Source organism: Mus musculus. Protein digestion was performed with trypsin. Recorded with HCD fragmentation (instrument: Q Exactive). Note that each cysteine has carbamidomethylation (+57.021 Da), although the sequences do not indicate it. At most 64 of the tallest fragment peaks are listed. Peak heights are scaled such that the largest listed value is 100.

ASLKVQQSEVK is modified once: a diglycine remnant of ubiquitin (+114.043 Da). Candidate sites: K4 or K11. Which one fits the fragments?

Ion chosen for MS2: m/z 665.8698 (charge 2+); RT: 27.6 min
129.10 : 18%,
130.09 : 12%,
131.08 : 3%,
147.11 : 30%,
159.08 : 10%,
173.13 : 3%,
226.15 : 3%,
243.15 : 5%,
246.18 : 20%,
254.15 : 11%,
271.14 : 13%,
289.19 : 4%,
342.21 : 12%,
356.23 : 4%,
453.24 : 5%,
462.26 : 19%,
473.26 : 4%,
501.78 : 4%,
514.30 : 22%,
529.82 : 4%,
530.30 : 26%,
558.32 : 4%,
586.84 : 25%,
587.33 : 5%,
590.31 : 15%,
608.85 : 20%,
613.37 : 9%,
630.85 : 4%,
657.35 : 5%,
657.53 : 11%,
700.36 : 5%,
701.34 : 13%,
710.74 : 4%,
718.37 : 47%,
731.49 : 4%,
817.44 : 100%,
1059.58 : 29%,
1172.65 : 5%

ion(s): y1+ at 147.11, y6+ at 718.37 and y7+ at 817.44 | fits: K4 | does not fit: K11. So it is K4: ASLK(+114.04)VQQSEVK.

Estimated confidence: 99%
Explained peaks:
y1+	147.11
y2+	246.18
y4+	462.26
y5+	590.31
y6+	718.37
y7+	817.44
y8+	1059.58
y8++	530.30
y9+	1172.65
y9++	586.84
b2+	159.08
b4+	514.30
b5+	613.37
y1-H2O+	129.10
y1-NH3+	130.09
y6-H2O+	700.36
y6-NH3+	701.34
b3-H2O+	254.15
a2+	131.08
precursor-NH3++	657.35
int(K(+114.04)V)	342.21
int(LK(+114.04))	356.23